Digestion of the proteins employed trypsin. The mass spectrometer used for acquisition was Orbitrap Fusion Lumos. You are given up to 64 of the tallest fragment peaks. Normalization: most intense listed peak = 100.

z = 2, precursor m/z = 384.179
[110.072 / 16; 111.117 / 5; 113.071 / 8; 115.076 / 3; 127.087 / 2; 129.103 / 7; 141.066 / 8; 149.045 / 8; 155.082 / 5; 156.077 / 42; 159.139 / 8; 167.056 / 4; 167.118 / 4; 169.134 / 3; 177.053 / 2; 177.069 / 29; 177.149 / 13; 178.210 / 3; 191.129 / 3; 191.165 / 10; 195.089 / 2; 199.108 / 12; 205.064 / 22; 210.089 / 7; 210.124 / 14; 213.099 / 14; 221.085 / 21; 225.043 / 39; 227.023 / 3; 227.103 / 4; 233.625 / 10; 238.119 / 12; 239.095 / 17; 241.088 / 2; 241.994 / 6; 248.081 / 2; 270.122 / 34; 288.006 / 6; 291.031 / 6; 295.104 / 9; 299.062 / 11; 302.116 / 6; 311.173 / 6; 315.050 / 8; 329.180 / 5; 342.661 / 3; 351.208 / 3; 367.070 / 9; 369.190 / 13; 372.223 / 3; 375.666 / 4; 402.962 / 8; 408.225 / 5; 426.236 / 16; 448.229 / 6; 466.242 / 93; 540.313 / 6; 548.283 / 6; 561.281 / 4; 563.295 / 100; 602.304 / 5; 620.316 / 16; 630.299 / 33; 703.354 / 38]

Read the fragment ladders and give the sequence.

Since the precursor at m/z 384.179 has charge 2+, its neutral mass is 766.343 Da.

y ions read from the C-terminal end; the starting point is water plus a proton (19.018):
y1 156.077: +137.059 = H
y2 213.099: +57.022 = G
y3 270.122: +57.023 = G
y4 369.190: +99.068 = V
y5 466.242: +97.052 = P
y6 563.295: +97.053 = P
y7 620.316: +57.021 = G
Taking the last y ion from MH+ leaves 147.03 = M(+15.99)

b-ion ladder, read starting at the N-terminus, from a single proton (1.007):
b2 205.064: +204.057 = possibly G + M(+15.99) (order not shown)
b3 302.116: +97.052 = P

matched_peptide = M(+15.99)GPPVGGH; calculated_mass = 766.343 Da.

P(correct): 0.99
Fragment assignments: 156.077 = y1; 213.099 = y2; 270.122 = y3; 369.190 = y4; 466.242 = y5; 233.625 = y5(2+); 563.295 = y6; 620.316 = y7; 205.064 = b2; 302.116 = b3; 195.089 = y2-18; 141.066 = b2-64; 238.119 = b3-64; 548.283 = b7-64; 177.069 = a2; 375.666 = precursor-17(2+); 127.087 = internal GP-28; 155.082 = internal GP; 311.173 = internal PVGG; 408.225 = internal PPVGG; 110.072 = imm(H)